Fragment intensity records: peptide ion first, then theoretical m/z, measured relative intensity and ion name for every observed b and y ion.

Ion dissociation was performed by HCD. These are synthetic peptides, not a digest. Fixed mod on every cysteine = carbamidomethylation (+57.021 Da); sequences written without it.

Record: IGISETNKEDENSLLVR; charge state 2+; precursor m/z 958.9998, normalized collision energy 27
175.12	50 = y1
817.41	100 = y14^2
830.47	50 = y7
873.95	25 = y15^2
902.46	75 = y16^2
945.50	50 = y8
1074.54	75 = y9
1202.64	50 = y10
1316.68	25 = y11
1417.73	50 = y12

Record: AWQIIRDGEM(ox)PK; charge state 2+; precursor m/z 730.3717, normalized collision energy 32
147.11	13 = y1
244.17	100 = y2
258.12	38 = b2
386.18	36 = b3
391.20	16 = y3
481.24	3 = y8^2
499.27	10 = b4
537.78	3 = y9^2
577.27	15 = y5
601.81	18 = y10^2
612.35	4 = b5
692.29	4 = y6
694.85	15 = y11^2
768.45	8 = b6
848.39	8 = y7
883.48	30 = b7
940.50	4 = b8
961.48	14 = y8
1069.54	62 = b9
1074.56	17 = y9
1202.62	14 = y10
1216.58	42 = b10

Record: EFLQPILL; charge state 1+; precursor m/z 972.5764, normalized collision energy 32
245.19	43 = y2
277.12	91 = b2
358.27	3 = y3
390.20	35 = b3
455.32	100 = y4
518.26	16 = b4
583.38	5 = y5
615.31	11 = b5
728.40	11 = b6
841.48	4 = b7

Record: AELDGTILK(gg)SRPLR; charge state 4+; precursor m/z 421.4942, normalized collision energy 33
175.12	10 = y1
201.09	16 = b2
314.17	2 = b3
314.70	9 = y5^2
385.26	9 = y3
435.77	29 = y6^2
492.31	100 = y7^2
548.85	36 = y8^2
587.27	3 = b6
599.37	9 = y9^2
627.89	36 = y10^2
628.39	28 = y5
685.40	46 = y11^2